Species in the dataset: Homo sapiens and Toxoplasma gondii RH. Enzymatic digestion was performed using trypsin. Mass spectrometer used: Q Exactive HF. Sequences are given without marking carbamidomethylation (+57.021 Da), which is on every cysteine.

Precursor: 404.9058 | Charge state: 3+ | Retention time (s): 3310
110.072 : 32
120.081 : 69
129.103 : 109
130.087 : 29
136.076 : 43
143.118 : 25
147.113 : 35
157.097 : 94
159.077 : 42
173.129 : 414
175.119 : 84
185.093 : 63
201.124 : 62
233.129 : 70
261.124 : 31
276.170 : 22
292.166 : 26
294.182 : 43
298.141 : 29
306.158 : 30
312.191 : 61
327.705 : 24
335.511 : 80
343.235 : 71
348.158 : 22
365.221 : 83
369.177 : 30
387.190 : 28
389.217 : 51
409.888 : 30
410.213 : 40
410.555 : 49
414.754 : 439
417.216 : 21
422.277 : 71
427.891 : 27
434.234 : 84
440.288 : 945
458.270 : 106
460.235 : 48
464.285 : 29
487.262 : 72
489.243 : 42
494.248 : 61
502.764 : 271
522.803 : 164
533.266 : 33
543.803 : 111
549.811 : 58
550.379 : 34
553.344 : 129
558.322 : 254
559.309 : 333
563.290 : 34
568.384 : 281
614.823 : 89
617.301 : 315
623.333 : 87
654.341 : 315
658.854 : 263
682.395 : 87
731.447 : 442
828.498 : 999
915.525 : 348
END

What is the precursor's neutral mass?
The m/z less the proton mass (1.00728), all multiplied by 3, is 1211.696 Da.

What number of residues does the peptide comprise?
Its length is 11 residues.

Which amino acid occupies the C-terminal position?
Lysine, symbol K.

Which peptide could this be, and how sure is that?
SLPSPYKPPVK
P(correct): 99%

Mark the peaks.
| m/z | ion |
|---|---|
| 129.103 | y1-H2O |
| 130.087 | y1-NH3 |
| 136.076 | imm Y |
| 147.113 | y1 |
| 157.097 | internal-PS-CO |
| 173.129 | a2 |
| 185.093 | internal-PS |
| 201.124 | b2 |
| 233.129 | internal-PY-CO |
| 261.124 | internal-PY |
| 292.166 | internal-YK |
| 294.182 | internal-PPV |
| 343.235 | y3 |
| 348.158 | internal-SPY |
| 389.217 | internal-PYK |
| 414.754 | y7^2 |
| 422.277 | y4-H2O |
| 440.288 | y4 |
| 458.270 | y8^2 |
| 568.384 | y5 |
| 682.395 | internal-PYKPPV |
| 731.447 | y6 |
| 828.498 | y7 |
| 915.525 | y8 |

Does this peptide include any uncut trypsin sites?
No missed sites.

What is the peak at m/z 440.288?
The ion observed at m/z 440.288 is y4. It represents the last 4 residues (PPVK), charge 1+.

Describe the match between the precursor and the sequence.
m/z (calc) = 404.9044; error = +3.4 ppm.